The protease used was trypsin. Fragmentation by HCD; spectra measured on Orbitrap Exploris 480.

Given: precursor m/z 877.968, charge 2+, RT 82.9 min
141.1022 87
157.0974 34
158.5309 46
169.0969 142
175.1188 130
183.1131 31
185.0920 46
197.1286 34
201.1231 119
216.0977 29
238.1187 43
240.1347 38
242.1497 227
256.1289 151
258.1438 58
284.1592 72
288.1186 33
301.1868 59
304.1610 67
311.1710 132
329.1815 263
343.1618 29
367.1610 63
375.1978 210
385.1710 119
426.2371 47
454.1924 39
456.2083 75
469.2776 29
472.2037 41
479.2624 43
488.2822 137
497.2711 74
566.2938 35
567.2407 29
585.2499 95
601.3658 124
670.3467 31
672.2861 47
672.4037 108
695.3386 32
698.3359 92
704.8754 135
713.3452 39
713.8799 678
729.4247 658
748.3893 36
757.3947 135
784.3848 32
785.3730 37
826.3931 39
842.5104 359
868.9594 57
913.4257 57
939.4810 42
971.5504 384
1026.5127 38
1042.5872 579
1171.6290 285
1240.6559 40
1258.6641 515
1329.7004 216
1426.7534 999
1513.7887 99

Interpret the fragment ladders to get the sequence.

Precursor: m/z 877.968; charge: 2+; neutral mass: 1753.921 Da.

With water plus a proton (19.018) as the starting point, the y ladder from the C-terminus reads:
y1 175.1188: +156.1010 = R
y2 304.1610: +129.0422 = E
y3 375.1978: +71.0368 = A
y4 488.2822: +113.0844 = L/I
y5 601.3658: +113.0836 = L/I
y6 672.4037: +71.0379 = A
y7 729.4247: +57.0210 = G
y8 842.5104: +113.0857 = L/I
y9 971.5504: +129.0400 = E
y10 1042.5872: +71.0368 = A
y11 1171.6290: +129.0418 = E
y12 1258.6641: +87.0351 = S
y13 1329.7004: +71.0363 = A
y14 1426.7534: +97.0530 = P
y15 1513.7887: +87.0353 = S
Difference between MH+ and the last y ion: 241.14 = tentatively L/I + Q, order unknown

Starting from a proton (1.007), the b series reads from the N-terminus:
b 242.1497: +241.1424 = tentatively L/I + Q, order unknown
b 329.1815: +87.0318 = S
b 426.2371: +97.0556 = P
b 497.2711: +71.0340 = A
b 713.3452: +216.0741 = tentatively C + L/I, or D + T, or E + S, order unknown
b 784.3848: +71.0396 = A
b 913.4257: +129.0409 = E
b 1026.5127: +113.0870 = L/I

These singly charged ions give only part of the sequence: <gap 241.1424>SPASEAELGALLAER. L stands for leucine or isoleucine, which have the same mass.

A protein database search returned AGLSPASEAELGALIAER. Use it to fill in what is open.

- AGL: calculated 241.143, observed 241.1424
The peptide's calculated mass is 1753.921 Da.

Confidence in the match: 99%
Annotation: 141.1022 [int. PA-CO]; 157.0974 [int. SP-CO]; 169.0969 [int. PA]; 175.1188 [y1]; 183.1131 [int. LS-H2O]; 185.0920 [int. SP]; 201.1231 [int. LS]; 238.1187 [int. SPA-H2O]; 240.1347 [int. GLS-H2O]; 242.1497 [b3]; 256.1289 [int. SPA]; 258.1438 [int. GLS]; 288.1186 [int. ASE]; 301.1868 [a4]; 304.1610 [y2]; 311.1710 [b4-H2O]; 329.1815 [b4]; 343.1618 [int. SPAS]; 375.1978 [y3]; 385.1710 [int. PASE]; 426.2371 [b5]; 456.2083 [int. PASEA]; 469.2776 [a6]; 479.2624 [b6-H2O]; 488.2822 [y4]; 497.2711 [b6]; 566.2938 [b7-H2O]; 585.2499 [int. PASEAE]; 601.3658 [y5]; 672.4037 [y6]; 695.3386 [b8-H2O]; 704.8754 [y14-H2O++]; 713.3452 [b8]; 713.8799 [y14++]; 729.4247 [y7]; 748.3893 [y15-H2O++]; 757.3947 [y15++]; 784.3848 [b9]; 842.5104 [y8]; 868.9594 [parent-H2O++]; 913.4257 [b10]; 971.5504 [y9]; 1026.5127 [b11]; 1042.5872 [y10]; 1171.6290 [y11]; 1240.6559 [y12-H2O]; 1258.6641 [y12]; 1329.7004 [y13]; 1426.7534 [y14]; 1513.7887 [y15]